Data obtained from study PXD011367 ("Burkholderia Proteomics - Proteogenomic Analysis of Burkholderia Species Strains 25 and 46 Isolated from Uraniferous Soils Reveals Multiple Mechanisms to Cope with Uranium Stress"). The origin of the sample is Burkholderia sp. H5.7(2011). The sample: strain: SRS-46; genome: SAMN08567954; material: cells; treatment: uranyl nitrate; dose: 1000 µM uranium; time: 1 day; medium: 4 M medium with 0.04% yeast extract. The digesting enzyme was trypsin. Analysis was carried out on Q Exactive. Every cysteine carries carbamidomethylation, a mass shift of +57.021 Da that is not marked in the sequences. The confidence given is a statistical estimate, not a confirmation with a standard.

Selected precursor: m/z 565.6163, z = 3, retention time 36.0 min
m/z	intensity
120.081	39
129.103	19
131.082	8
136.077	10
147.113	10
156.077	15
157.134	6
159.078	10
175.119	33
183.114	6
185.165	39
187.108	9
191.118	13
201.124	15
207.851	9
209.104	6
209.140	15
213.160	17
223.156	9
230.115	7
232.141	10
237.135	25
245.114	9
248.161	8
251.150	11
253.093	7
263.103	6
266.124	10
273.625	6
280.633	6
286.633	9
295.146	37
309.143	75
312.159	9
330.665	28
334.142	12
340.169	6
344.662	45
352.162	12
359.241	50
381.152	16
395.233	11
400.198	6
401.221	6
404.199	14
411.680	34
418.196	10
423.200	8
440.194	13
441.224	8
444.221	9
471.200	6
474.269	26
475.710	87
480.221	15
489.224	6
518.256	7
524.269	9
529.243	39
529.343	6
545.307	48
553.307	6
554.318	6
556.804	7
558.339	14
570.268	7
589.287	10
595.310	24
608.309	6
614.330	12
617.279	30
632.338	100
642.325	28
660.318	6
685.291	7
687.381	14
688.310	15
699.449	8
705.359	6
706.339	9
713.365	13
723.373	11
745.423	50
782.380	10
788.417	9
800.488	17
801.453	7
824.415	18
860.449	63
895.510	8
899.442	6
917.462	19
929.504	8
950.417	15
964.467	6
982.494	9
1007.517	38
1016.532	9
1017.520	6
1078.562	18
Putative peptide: AGHDVHAFDLSADALR 0.99
Error: +5.8 ppm | Explained intensity: 55% | Bond coverage: 12 of 15 | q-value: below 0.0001 | Stretches of unproven order: A1-H3, A14-L15
Ions assigned: {"632.338": "y6", "475.710": "b9²⁺", "309.143": "b6²⁺", "860.449": "y8", "745.423": "y7", "359.241": "y3", "545.307": "y5", "344.662": "b7²⁺", "120.081": "imm(F)", "1007.517": "y9", "175.119": "y1", "617.279": "b6", "474.269": "y4", "237.135": "int(VH)", "1078.562": "y10", "381.152": "b4", "480.221": "b5", "950.417": "b9", "209.140": "int(VH-CO)", "201.124": "int(LS)", "334.142": "int(AFD)", "352.162": "int(HDV)", "614.330": "y6-H2O", "266.124": "b3", "159.078": "int(SA)", "589.287": "a6", "418.196": "b8²⁺", "423.200": "int(DVHA)", "131.082": "int(SA-CO)", "253.093": "int(HD)", "471.200": "int(HAFD)", "183.114": "int(LS-H2O)", "263.103": "int(FD)", "608.309": "y11²⁺", "209.104": "int(HA)", "489.224": "int(HDVH)"}